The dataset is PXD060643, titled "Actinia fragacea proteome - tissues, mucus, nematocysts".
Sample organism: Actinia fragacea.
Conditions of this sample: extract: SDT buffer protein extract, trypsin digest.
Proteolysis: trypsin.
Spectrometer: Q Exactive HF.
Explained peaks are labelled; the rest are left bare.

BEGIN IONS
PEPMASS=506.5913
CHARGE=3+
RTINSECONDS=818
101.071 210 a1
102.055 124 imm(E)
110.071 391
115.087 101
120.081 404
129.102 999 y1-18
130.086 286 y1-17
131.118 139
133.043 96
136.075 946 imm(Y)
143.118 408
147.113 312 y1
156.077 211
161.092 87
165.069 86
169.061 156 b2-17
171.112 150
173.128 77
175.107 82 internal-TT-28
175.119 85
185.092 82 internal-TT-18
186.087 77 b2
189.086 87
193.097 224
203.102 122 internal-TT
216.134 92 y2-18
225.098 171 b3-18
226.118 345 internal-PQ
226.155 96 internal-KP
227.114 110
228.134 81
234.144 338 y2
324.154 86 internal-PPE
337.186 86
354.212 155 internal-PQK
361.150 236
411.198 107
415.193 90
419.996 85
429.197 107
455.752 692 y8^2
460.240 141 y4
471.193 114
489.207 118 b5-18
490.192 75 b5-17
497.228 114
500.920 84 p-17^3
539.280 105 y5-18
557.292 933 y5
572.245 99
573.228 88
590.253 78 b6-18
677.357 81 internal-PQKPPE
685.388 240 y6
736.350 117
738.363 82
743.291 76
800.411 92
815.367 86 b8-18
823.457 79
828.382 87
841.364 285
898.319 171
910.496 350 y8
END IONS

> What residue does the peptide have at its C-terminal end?
Lysine, K.

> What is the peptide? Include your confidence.
QGGYTTPQKPPESK 99%

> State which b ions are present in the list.
b2.

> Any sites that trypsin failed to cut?
None.

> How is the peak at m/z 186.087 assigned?
m/z 186.087 represents b2, namely the first 2 residues (QG), charge 1+.